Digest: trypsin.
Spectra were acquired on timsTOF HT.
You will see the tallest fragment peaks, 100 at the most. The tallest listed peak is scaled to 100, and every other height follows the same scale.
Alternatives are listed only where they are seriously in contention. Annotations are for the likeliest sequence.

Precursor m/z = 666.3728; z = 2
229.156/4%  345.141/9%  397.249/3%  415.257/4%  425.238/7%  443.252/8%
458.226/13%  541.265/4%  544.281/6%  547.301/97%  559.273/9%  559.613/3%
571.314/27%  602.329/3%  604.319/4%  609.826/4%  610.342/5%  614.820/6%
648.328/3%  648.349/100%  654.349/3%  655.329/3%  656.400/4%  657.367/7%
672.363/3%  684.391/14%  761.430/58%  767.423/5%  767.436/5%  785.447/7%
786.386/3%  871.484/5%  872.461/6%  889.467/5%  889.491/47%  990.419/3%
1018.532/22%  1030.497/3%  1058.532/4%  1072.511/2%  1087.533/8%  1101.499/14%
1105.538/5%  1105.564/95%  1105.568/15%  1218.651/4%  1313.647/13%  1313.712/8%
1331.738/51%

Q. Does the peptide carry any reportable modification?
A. None to report.

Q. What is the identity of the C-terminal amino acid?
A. Residue: arginine (R).

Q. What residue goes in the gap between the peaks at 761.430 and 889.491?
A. The spacing of 128.061 matches glutamine (Q), whose residue mass is 128.059.

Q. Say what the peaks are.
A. internal SEQ 345.141, a4 415.257, b4-H2O 425.238, b4 443.252, internal ISEQ 458.226, y9-H2O^2 544.281, y4 547.301, b5 571.314, y10^2 609.826, y5 648.349, a6 656.400, prec-H2O^2 657.367, b6 684.391, y6 761.430, b7-H2O 767.436, b7 785.447, y7-H2O 871.484, y7-NH3 872.461, y7 889.491, y8 1018.532, y9 1105.564, y10 1218.651, prec 1331.738

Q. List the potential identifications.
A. IISEQITPQFR, near certain, 99%

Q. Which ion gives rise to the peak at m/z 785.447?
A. Peak at m/z 785.447, assigned b7: the first 7 residues (IISEQIT), charge 1+.